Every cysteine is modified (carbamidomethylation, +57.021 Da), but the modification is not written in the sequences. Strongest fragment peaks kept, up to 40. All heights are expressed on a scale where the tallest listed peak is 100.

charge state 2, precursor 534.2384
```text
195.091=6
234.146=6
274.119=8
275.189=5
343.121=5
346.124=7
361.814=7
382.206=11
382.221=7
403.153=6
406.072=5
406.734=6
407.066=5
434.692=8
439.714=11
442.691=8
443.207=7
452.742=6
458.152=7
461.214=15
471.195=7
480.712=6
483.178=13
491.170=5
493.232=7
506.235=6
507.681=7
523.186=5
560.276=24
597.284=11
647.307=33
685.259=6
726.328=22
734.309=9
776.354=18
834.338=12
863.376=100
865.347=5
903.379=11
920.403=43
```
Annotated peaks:
* 234.146 = y2
* 346.124 = internal ESE
* 471.195 = b4
* 483.178 = internal HESE
* 493.232 = y4-17
* 597.284 = y5
* 726.328 = y6
* 834.338 = b7
* 863.376 = y7
* 903.379 = y8-17
* 920.403 = y8
First choice: FGHESEFSK (0.99)
Mods: none
Precursor mass error: -9.1 ppm
Share of listed intensity explained: 48%
Backbone bonds with an ion: 5 of 8
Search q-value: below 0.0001
From protein: Zinc finger protein 638 (ZNF638, A0AAA9TB71)
Protein positions: 722-730
Protein's organism: Bos taurus

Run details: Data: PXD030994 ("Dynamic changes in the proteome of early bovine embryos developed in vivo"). The sample was obtained from Bos taurus. Sample details: strain: Holstein (donor dams); material: pooled embryos; setting: developed in vivo; time: blastocyst. Cleavage enzyme: trypsin. Measurements were performed with timsTOF Pro as the instrument.